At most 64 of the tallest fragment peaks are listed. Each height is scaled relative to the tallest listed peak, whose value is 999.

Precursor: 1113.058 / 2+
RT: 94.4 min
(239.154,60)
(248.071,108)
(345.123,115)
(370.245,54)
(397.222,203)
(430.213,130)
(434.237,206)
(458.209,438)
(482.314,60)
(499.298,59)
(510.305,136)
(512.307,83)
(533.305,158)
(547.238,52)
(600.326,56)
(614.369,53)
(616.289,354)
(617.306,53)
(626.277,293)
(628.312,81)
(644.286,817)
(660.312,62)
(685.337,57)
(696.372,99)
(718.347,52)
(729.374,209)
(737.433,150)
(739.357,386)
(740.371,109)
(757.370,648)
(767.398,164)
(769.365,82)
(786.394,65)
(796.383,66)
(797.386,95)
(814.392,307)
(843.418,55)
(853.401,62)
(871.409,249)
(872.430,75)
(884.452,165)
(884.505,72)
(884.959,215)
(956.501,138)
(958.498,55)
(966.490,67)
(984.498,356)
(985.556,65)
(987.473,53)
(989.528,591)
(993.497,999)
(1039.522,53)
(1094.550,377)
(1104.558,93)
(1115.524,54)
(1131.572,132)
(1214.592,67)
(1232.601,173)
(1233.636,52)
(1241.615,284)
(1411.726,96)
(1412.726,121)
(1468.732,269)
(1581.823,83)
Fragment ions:
y4	434.24
y5	533.31
y6	696.37
y7	767.40
y9	993.50
y10	1094.55
y11	1241.62
y13	1411.73
y14	1468.73
y15	1581.82
y16(2+)	884.45
y18(2+)	989.53
b2	248.07
b3	345.12
b4	458.21
b5	644.29
b6	757.37
b7	814.39
b8	871.41
b9	984.50
b10	1131.57
b11	1232.60
b5-H2O	626.28
b6-H2O	739.36
b7-H2O	796.38
b8-H2O	853.40
b9-H2O	966.49
b11-H2O	1214.59
a4	430.21
a5	616.29
a6	729.37
a7	786.39
a8	843.42
a9	956.50
precursor-NH3(2+)	1104.56
int PIW	397.22
int PIWL	510.31
y16(2+) M+1	884.96
y13 M+1	1412.73
Proposed sequence: SC(cam)PIWLGGLFTPEAYVTASR
Conf.: firm, 99%
Elemental formula: C102H153N25O29S
Intensity explained: 85%
Backbone bonds with an ion: 14 of 19
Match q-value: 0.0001
Measured neutral mass: 2224.101 Da
Order not fixed by the main ion series: S1-C2, P12-E13, T17-R20

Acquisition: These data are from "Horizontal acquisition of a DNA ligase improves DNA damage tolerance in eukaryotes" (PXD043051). In terms of species, the sample is from Adineta vaga. Sample conditions: material: whole animal soluble protein extract. The digest was prepared with trypsin. Instrument = timsTOF Pro.